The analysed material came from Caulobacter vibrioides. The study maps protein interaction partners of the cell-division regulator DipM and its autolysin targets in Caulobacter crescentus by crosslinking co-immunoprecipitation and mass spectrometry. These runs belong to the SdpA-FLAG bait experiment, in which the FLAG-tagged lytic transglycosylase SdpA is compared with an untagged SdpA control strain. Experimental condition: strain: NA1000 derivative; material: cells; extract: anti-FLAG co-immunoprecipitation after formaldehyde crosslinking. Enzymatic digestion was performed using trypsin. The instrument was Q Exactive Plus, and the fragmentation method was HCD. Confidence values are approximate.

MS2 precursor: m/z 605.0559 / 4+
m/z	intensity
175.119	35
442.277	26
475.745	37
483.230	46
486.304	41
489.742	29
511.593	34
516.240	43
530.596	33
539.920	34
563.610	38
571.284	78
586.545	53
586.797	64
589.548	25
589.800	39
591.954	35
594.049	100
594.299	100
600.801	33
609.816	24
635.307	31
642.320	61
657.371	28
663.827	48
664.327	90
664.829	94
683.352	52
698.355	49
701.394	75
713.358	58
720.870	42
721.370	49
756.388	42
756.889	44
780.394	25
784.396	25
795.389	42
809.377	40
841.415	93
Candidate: no reliable match
Measured neutral mass: 2416.194 Da